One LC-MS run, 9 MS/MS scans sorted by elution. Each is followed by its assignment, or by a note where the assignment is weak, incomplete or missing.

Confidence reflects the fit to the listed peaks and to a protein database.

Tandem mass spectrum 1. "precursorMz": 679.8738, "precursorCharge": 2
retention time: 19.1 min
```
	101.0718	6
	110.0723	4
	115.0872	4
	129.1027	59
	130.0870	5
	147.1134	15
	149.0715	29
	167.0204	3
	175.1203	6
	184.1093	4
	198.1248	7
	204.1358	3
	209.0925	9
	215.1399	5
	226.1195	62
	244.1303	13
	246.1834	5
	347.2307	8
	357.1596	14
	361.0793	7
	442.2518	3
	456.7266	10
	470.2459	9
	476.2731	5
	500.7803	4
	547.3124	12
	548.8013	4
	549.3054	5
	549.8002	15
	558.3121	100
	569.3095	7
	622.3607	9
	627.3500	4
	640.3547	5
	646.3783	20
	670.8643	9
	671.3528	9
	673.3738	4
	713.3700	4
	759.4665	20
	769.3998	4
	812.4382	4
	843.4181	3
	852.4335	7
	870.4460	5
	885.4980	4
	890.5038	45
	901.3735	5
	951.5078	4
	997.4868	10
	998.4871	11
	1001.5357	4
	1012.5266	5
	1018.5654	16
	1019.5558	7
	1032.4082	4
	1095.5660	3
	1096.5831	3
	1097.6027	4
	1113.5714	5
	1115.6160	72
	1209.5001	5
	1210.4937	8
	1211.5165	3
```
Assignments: 101.0718 [Q immonium], 129.1027 [y1-H2O], 130.0870 [y1-NH3], 147.1134 [y1], 246.1834 [y2], 347.2307 [y3], 476.2731 [y4], 547.3124 [y5], 646.3783 [y6], 670.8643 [p-H2O++], 713.3700 [b6], 759.4665 [y7], 812.4382 [b7], 1012.5266 [b9], 1095.5660 [b10-H2O], 1113.5714 [b10]
Match: (+42.01)-GKPQM(+15.99)IVAETVK (toss-up, 55%); else GK(+42.01)P(+15.99)QMIVAETVK (toss-up, 40%)
Source protein: Transketolase (GFC01_14715, A0A6N7IVE3)

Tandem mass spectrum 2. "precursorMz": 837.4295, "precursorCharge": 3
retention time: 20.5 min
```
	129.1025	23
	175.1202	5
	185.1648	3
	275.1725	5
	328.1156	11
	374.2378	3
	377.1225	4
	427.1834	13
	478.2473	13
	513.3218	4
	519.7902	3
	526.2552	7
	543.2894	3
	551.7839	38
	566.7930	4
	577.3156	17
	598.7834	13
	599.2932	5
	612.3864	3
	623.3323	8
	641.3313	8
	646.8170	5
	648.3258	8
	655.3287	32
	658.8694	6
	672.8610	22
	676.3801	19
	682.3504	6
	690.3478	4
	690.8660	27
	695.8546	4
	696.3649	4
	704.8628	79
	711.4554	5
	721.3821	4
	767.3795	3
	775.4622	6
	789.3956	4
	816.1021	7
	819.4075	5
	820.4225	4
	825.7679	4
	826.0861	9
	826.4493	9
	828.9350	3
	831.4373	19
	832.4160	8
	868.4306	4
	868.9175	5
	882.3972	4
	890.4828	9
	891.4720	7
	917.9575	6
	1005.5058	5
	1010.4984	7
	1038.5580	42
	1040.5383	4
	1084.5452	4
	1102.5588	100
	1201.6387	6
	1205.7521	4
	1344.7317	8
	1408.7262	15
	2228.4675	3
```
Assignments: 175.1202 [y1], 328.1156 [int(PDD)], 427.1834 [int(VPDD)], 478.2473 [y4], 526.2552 [int(PDDVV)], 551.7839 [y10++], 577.3156 [y5], 598.7834 [b10++], 612.3864 [y6-CH4SO], 646.8170 [b11-NH3++], 655.3287 [b11++], 676.3801 [y6], 695.8546 [b12-H2O++], 704.8628 [b12++], 711.4554 [y7-CH4SO], 767.3795 [b6], 775.4622 [y7], 816.1021 [p-CH4SO+++], 831.4373 [p-H2O+++], 868.4306 [b15++], 882.3972 [b7], 890.4828 [y8], 917.9575 [b16++], 1005.5058 [y9], 1010.4984 [b8], 1038.5580 [y10-CH4SO], 1084.5452 [y10-H2O], 1102.5588 [y10], 1201.6387 [y11], 1408.7262 [b12]
Match: KAKEYM(+15.99)DKGELVPDDVVVGM(+15.99)VR (near certain, 99%)
Modifications: oxidation on M6 and oxidation on M20; Bonds covered: 13 of 21; Source protein: Adenylate kinase (adk, A0A1M6DJV5)

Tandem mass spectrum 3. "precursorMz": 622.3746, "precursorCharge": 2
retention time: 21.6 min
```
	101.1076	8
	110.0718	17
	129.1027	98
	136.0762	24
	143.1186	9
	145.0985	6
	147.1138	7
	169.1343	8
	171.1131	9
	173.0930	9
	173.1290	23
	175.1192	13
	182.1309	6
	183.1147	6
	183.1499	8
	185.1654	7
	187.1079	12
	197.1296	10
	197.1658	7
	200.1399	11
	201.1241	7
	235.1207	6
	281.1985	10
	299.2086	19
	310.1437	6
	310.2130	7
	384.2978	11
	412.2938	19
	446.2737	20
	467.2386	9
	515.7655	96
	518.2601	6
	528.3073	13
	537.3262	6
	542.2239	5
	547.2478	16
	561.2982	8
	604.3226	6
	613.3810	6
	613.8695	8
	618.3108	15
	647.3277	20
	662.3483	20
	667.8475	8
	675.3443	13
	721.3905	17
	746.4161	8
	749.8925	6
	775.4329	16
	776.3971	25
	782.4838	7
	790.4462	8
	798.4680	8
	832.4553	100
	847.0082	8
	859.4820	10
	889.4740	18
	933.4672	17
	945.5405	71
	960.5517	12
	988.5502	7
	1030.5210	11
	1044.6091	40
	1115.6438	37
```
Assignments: 101.1076 [K immonium], 129.1027 [y1-H2O], 143.1186 [a2], 147.1138 [y1], 171.1131 [b2], 537.3262 [y10++], 790.4462 [y7], 960.5517 [y9]
Match: AVIGLTDISARK (very likely, 90%)
Modifications: none; Bonds covered: 4 of 11; Source protein: Uncharacterized conserved protein, DUF169 family (SAMN02745219_02339, A0A1M6IIP1)

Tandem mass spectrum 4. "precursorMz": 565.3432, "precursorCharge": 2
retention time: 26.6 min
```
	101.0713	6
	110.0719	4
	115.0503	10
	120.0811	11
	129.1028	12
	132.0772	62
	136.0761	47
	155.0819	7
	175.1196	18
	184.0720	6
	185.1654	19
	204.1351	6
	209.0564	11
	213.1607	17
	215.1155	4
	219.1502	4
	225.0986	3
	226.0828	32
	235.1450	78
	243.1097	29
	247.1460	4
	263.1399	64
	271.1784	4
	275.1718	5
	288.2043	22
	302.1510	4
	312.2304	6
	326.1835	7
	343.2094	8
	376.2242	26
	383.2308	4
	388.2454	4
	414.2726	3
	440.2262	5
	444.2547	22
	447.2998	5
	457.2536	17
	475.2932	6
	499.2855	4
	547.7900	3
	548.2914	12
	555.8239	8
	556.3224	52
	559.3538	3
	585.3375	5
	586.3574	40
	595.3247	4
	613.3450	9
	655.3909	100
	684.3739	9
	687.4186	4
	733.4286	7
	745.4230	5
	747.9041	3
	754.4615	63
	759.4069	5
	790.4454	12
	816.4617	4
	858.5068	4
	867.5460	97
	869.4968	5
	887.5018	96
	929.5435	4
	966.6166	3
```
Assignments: none made
Match: unassigned

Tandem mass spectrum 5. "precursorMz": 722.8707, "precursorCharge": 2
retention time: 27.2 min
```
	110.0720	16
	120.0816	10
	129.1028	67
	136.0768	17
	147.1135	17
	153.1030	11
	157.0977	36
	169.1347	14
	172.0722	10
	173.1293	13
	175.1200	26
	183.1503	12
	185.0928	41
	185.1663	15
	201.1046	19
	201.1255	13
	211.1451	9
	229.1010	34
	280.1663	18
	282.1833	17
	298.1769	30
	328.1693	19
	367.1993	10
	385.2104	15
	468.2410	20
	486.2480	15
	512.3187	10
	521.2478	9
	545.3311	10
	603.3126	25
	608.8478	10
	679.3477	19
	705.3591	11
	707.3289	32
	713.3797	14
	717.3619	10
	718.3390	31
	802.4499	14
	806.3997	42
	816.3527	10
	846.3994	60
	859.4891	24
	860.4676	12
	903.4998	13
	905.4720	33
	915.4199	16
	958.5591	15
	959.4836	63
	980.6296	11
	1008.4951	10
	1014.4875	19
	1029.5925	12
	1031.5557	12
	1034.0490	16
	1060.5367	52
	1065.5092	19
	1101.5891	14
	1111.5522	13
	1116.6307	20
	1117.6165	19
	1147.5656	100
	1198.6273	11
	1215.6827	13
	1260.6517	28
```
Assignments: 157.0977 [a2], 173.1293 [int(LS-CO)], 175.1200 [y1], 183.1503 [int(PL-CO)], 185.0928 [b2], 201.1255 [int(LS)], 211.1451 [int(PL)], 280.1663 [b3-H2O], 298.1769 [b3], 367.1993 [b4-H2O], 385.2104 [b4], 603.3126 [y5], 718.3390 [y6], 846.3994 [y7], 959.4836 [y8], 1060.5367 [y9], 1147.5656 [y10], 1260.6517 [y11]
Match: SPLSTLQDAEVER (near certain, 99%)
Modifications: none; Bonds covered: 8 of 12; Source protein: Translation initiation factor IF-2 (infB, A0A1M6B4N7)

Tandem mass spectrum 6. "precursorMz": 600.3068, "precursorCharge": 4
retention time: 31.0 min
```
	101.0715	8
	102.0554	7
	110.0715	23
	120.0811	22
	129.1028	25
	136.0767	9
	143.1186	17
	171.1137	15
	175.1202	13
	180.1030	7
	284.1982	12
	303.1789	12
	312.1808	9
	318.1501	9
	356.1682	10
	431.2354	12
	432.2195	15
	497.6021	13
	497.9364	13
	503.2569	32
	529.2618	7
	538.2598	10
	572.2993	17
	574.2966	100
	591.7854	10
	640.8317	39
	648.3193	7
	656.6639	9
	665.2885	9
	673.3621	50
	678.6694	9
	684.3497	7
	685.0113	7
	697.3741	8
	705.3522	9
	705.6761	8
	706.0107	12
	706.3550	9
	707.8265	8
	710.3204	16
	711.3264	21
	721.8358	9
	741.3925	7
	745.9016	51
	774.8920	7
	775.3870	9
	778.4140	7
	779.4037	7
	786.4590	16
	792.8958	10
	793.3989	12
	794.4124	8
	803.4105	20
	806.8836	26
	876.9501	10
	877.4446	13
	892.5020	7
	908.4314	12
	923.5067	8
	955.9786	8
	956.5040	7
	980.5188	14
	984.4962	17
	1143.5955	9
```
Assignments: 102.0554 [E immonium], 110.0715 [H immonium], 120.0811 [F immonium], 136.0767 [Y immonium], 143.1186 [a2], 171.1137 [b2], 175.1202 [y1], 284.1982 [b3], 303.1789 [y3], 318.1501 [int(GIM(+15.99))], 431.2354 [b4], 432.2195 [y4], 497.6021 [y14+++], 497.9364 [y14+++ isotope], 503.2569 [y5], 538.2598 [b15+++], 572.2993 [y11++], 574.2966 [y6], 640.8317 [y12++], 656.6639 [y19+++], 673.3621 [y7], 697.3741 [y13++], 705.3522 [int(PIHYGH)], 705.6761 [y20+++], 706.0107 [y20+++ isotope], 745.9016 [y14++], 775.3870 [b8-H2O], 786.4590 [y8], 793.3989 [b8], 794.4124 [y15-H2O++], 803.4105 [y15++], 806.8836 [b15++], 876.9501 [y16++], 877.4446 [y16++ isotope], 908.4314 [b9], 923.5067 [y9], 955.9786 [y18++], 980.5188 [y10], 984.4962 [y19++], 1143.5955 [y11]
Match: LGIM(+15.99)GGTFDPIHYGHLVAAEGAR (near certain, 99%)
Modifications: oxidation on M4; Bonds covered: 19 of 22

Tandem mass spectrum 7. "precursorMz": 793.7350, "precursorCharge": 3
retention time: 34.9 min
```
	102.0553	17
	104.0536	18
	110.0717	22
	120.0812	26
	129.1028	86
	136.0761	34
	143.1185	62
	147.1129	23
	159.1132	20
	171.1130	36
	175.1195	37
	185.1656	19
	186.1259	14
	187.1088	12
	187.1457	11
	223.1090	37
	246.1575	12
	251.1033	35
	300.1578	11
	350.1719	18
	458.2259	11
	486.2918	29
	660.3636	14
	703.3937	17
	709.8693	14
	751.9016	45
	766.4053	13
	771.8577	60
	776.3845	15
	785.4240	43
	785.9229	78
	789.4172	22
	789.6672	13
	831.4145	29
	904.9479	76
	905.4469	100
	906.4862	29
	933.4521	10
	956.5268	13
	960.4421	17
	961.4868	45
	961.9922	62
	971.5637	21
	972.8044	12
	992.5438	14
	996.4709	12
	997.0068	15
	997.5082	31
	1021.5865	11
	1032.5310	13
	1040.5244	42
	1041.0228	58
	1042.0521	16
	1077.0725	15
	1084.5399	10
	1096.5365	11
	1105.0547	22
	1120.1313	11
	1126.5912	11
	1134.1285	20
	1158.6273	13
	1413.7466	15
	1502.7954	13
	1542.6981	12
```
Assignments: 102.0553 [E immonium], 104.0536 [M immonium], 110.0717 [H immonium], 120.0812 [F immonium], 136.0761 [Y immonium], 143.1185 [a2], 171.1130 [b2], 175.1195 [y1], 246.1575 [y2], 300.1578 [b3], 458.2259 [b5], 709.8693 [y11++], 831.4145 [y13++], 904.9479 [y14++], 905.4469 [y14++ isotope], 961.4868 [y15++], 961.9922 [y15++ isotope], 997.0068 [y16++], 997.5082 [y16++ isotope], 1021.5865 [y8], 1040.5244 [y17++], 1041.0228 [y17++ isotope], 1096.5365 [y18-NH3++], 1105.0547 [y18++]
Match: GLESAIFNEMEHYKKQVEAR (near certain, 99%)
Modifications: none; Bonds covered: 10 of 19; Source protein: Aminotransferase (SAMN02745219_00355, A0A1M6B9D4)

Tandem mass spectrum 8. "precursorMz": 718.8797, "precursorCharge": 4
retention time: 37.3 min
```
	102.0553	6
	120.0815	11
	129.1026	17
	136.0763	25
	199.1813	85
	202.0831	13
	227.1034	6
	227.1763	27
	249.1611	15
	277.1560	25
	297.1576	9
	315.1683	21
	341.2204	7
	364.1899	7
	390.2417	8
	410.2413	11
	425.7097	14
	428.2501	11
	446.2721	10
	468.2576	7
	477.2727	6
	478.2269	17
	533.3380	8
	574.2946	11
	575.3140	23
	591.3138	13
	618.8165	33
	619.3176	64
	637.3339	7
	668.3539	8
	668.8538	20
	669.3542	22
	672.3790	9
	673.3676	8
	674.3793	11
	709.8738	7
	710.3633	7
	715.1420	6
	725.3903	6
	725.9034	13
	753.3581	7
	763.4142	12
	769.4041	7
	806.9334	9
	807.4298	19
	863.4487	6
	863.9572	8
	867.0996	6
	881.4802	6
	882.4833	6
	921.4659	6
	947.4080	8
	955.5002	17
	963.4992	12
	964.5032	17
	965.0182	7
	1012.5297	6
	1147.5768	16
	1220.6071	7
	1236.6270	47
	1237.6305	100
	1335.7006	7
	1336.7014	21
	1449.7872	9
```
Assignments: 102.0553 [E immonium], 120.0815 [F immonium], 136.0763 [Y immonium], 425.7097 [b7++], 446.2721 [y4], 574.2946 [y10++], 575.3140 [y5], 637.3339 [y17+++], 674.3793 [y6], 753.3581 [b6], 769.4041 [y13++], 863.4487 [b15++], 863.9572 [b15++ isotope], 955.5002 [y17++], 963.4992 [b8], 1147.5768 [y10]
Match: YQKGFEPLPAGFKYVPFNDVEALSR (very likely, 90%)
Modifications: none; Bonds covered: 8 of 24; Source protein: Acetylornithine aminotransferase (argD, A0A1M6J1T1)
Likely also present: LINSLYIVPEELEQHNLK [z=3] - 227.1763 [b2], 341.2204 [b3], 428.2501 [b4], 881.4802 [y7], 1236.6270 [y10], 1335.7006 [y11]

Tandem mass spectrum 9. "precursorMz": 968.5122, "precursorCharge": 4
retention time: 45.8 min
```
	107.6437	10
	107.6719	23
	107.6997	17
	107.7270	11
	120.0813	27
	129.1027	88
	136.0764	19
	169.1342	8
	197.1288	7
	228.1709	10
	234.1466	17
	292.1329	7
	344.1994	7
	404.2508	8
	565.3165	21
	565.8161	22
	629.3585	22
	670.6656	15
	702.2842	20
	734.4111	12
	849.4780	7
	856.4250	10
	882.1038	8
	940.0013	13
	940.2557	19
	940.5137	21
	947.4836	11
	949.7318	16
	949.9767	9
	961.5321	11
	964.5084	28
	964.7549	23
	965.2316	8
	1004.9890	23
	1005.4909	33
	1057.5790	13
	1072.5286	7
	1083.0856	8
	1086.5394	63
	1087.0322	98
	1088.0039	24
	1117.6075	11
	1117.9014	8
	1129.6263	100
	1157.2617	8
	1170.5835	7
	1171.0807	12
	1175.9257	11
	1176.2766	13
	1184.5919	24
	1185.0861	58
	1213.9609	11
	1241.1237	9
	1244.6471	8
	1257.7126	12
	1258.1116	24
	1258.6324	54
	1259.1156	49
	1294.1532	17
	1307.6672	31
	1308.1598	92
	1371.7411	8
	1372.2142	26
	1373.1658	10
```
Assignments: 120.0813 [F immonium], 129.1027 [y1-H2O], 136.0764 [Y immonium], 234.1466 [y2], 344.1994 [int(PVF)], 404.2508 [y4], 565.3165 [y12++], 565.8161 [y12++ isotope], 629.3585 [y13++], 702.2842 [b5], 734.4111 [y8], 961.5321 [y10], 1004.9890 [b17++], 1005.4909 [b17++ isotope], 1086.5394 [b18++], 1087.0322 [b18++ isotope], 1129.6263 [y12], 1184.5919 [b20++], 1185.0861 [b20++ isotope], 1257.7126 [y13], 1258.1116 [b21++], 1307.6672 [b22++], 1308.1598 [b22++ isotope]
Match: DWERDPEAVLDRVEQLGYPVFVKPANLGSSVGISK (very likely, 90%)
Modifications: none; Bonds covered: 11 of 34; Source protein: D-alanine--D-alanine ligase (ddl, A0A1M6G5H6)

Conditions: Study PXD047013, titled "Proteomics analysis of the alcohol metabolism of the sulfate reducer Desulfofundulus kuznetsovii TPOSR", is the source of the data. The material is from Desulfofundulus sp. TPOSR. The sample: strain: TPOSR (DSM 110707); genome: GCF_011393055.1; material: cells; treatment: lactate (20 mM) as electron donor; time: mid-exponential phase. Enzyme used for proteolysis: trypsin. Instrument: Orbitrap Exploris 480, HCD.